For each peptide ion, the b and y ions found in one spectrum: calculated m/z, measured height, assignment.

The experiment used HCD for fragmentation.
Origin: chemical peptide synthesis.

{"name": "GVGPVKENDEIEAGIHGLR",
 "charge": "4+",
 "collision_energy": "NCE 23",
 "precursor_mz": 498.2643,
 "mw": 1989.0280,
 "Mz": [157.10,175.12,214.12,241.65,288.20,298.19,311.17,322.52,326.70,345.22,362.22,391.21,403.88,410.24,426.74,448.73,482.28,483.28,513.25,527.61,547.80,560.63,592.98,595.37,605.31,605.98,611.99,652.39,662.34,723.43,726.86,790.90,840.44,852.47,896.45,1025.49],
 "relInt": [9,1,2,1,1,1,1,1,1,2,4,1,1,1,8,1,3,9,1,2,2,3,11,1,1,4,100,3,1,3,1,1,1,2,1,1],
 "annotation": ["b(2)","y(1)","b(3)","y(4)++","y(2)","y(5)++","b(4)","y(9)+++","y(6)++","y(3)","y(7)++","b(8)++","y(11)+++","b(5)","y(8)++","b(9)++","y(4)","y(9)++","b(10)++","y(14)+++","y(10)++","y(15)+++","y(16)+++","y(5)","y(11)++","b(18)+++","y(17)+++","y(6)","y(12)++","y(7)","y(13)++","y(14)++","y(15)++","y(8)","b(9)","b(10)"]}

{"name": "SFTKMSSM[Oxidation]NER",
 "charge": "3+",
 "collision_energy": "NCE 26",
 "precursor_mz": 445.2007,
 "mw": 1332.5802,
 "Mz": [175.12,235.11,326.64,418.20,499.72,550.25,565.24,623.78,652.27,739.30,870.34],
 "relInt": [14,17,3,24,21,100,11,12,7,26,41],
 "annotation": ["y(1)","b(2)","y(5)++","y(3)","y(8)++","y(9)++","y(4)","y(10)++","y(5)","y(6)","y(7)"]}

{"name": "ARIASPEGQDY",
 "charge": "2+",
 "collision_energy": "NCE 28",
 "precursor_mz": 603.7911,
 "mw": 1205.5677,
 "Mz": [182.08,228.15,297.11,298.68,341.23,363.20,391.71,412.27,425.17,455.74,482.19,499.30,513.25,596.35,611.23,708.28,725.39,782.42,795.32,866.35,910.47,979.44,1025.50],
 "relInt": [35,6,70,5,5,7,9,39,5,7,7,95,18,3,1,36,100,31,14,1,94,1,44],
 "annotation": ["y(1)","b(2)","y(2)","b(6)++","b(3)","b(7)++","b(8)++","b(4)","y(3)","b(9)++","y(4)","b(5)","b(10)++","b(6)","y(5)","y(6)","b(7)","b(8)","y(7)","y(8)","b(9)","y(9)","b(10)"]}

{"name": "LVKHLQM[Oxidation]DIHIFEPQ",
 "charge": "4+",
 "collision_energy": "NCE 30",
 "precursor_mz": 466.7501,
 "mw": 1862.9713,
 "Mz": [147.08,213.16,244.13,296.20,341.25,360.23,411.23,433.75,448.92,478.31,491.26,497.94,540.96,547.80,551.28,573.31,591.40,616.33,672.88,746.41,810.93,981.52,1094.60,1231.66],
 "relInt": [10,5,11,1,1,1,25,1,19,1,8,16,30,6,1,3,2,100,26,7,7,2,3,1],
 "annotation": ["y(1)","b(2)","y(2)","b(5)++","b(3)","b(6)++","b(10)+++","b(7)++","b(11)+++","b(4)","b(8)++","b(12)+++","b(13)+++","b(9)++","y(13)+++","b(14)+++","b(5)","b(10)++","b(11)++","b(12)++","b(13)++","b(8)","b(9)","b(10)"]}

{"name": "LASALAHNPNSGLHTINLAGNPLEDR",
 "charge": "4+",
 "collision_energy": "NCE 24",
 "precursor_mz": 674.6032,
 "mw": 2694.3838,
 "Mz": [175.12,185.13,272.16,290.15,315.17,343.20,372.19,389.71,400.70,419.19,436.22,456.28,492.76,495.26,495.59,527.32,532.27,533.29,538.78,549.78,571.30,609.00,629.33,632.67,640.00,651.68,664.38,678.01,689.70,692.36,722.05,723.70,725.38,742.88,743.37,747.38,778.42,785.07,799.43,800.39,802.76,808.75,810.43,837.76,853.94,856.45,861.44,871.43,910.97,912.99,948.51,959.49,977.02,984.51,989.52,1016.51,1034.04,1076.55,1085.04,1098.55,1133.57,1211.64,1212.62,1246.65,1312.69],
 "relInt": [5,30,4,6,95,3,12,1,3,16,3,2,1,2,1,1,16,4,1,1,15,8,100,6,1,2,2,1,2,2,1,3,1,4,11,5,6,6,6,47,1,3,1,50,2,74,13,9,1,58,20,5,32,1,1,2,25,1,1,3,1,1,1,1,1],
 "annotation": ["y(1)","b(2)","b(3)","y(2)","y(5)++","b(4)","y(6)++","b(8)++","y(7)++","y(3)","y(8)++","b(5)","y(9)++","b(10)++","b(15)+++","b(6)","y(4)","b(16)+++","b(11)++","y(10)++","b(17)+++","b(18)+++","y(5)","b(19)+++","y(18)+++","b(20)+++","b(7)","y(19)+++","b(21)+++","b(14)++","b(22)+++","y(20)+++","y(13)++","b(15)++","y(6)","y(21)+++","b(8)","y(22)+++","b(16)++","y(7)","b(24)+++","y(23)+++","y(15)++","y(24)+++","y(16)++","b(17)++","y(25)+++","y(8)","y(17)++","b(18)++","b(19)++","y(18)++","b(20)++","y(9)","b(10)","y(19)++","b(21)++","b(11)","y(20)++","y(10)","b(12)","y(11)","y(23)++","b(13)","y(12)"]}

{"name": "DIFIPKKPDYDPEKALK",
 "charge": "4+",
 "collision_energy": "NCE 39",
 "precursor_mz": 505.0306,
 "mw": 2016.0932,
 "Mz": [147.11,229.12,260.20,331.23,343.22,376.19,400.73,459.33,482.26,510.28,539.77,588.37,652.35,666.85,685.42,716.40,764.92,800.45,963.51,1078.54,1175.59,1303.69],
 "relInt": [57,81,30,34,81,23,4,28,4,32,2,11,29,2,100,7,25,9,12,8,52,3],
 "annotation": ["y(1)","b(2)","y(2)","y(3)","y(6)++","b(3)","y(7)++","y(4)","y(8)++","y(13)+++","y(9)++","y(5)","y(11)++","b(11)++","y(6)","y(12)++","y(13)++","y(7)","y(8)","y(9)","y(10)","y(11)"]}

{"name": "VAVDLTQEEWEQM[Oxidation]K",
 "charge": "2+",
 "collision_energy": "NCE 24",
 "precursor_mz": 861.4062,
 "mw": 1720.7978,
 "Mz": [147.11,171.11,270.18,294.15,385.21,422.21,551.25,737.33,866.37,995.41,1123.47,1224.52,1337.60,1452.63],
 "relInt": [22,50,31,38,36,31,53,61,49,64,61,100,39,61],
 "annotation": ["y(1)","b(2)","b(3)","y(2)","b(4)","y(3)","y(4)","y(5)","y(6)","y(7)","y(8)","y(9)","y(10)","y(11)"]}

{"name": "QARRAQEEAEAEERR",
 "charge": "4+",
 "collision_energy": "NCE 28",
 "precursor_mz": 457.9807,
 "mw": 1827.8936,
 "Mz": [166.11,175.12,200.10,230.63,256.66,292.17,295.16,323.83,330.67,331.22,356.20,390.53,395.20,420.73,430.71,460.26,485.25,495.24,520.77,552.27,559.76,585.29,620.81,623.79,659.31,685.33,749.85],
 "relInt": [31,8,1,100,2,1,1,1,48,1,1,1,3,4,9,1,7,7,8,8,5,29,5,1,1,31,9],
 "annotation": ["y(2)++","y(1)","b(2)","y(3)++","b(4)++","b(5)++","y(4)++","b(8)+++","y(5)++","y(2)","b(3)","b(10)+++","y(6)++","b(7)++","y(7)++","y(3)","b(8)++","y(8)++","b(9)++","b(14)+++","y(9)++","b(10)++","b(11)++","y(10)++","y(11)++","b(12)++","b(13)++"]}

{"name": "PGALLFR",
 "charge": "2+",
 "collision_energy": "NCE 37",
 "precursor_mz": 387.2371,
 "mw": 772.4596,
 "Mz": [155.08,175.12,226.12,322.19,339.20,435.27,452.29,548.36,619.39,676.41],
 "relInt": [34,38,22,11,3,16,1,14,22,100],
 "annotation": ["b(2)","y(1)","b(3)","y(2)","b(4)","y(3)","b(5)","y(4)","y(5)","y(6)"]}

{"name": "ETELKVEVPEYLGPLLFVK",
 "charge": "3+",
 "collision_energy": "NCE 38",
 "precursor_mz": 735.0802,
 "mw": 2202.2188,
 "Mz": [147.11,197.13,231.10,246.18,358.74,360.14,387.25,393.25,473.22,506.33,601.32,619.42,638.37,700.39,716.47,773.49,829.43,886.58,928.50,1049.64,1154.59,1178.68,1275.73,1317.66],
 "relInt": [26,8,4,15,10,19,7,34,13,23,3,8,3,18,34,100,29,29,31,23,19,7,7,3],
 "annotation": ["y(1)","y(3)++","b(2)","y(2)","y(6)++","b(3)","y(7)++","y(3)","b(4)","y(4)","b(5)","y(5)","y(11)++","b(6)","y(6)","y(7)","b(7)","y(8)","b(8)","y(9)","b(10)","y(10)","y(11)","b(11)"]}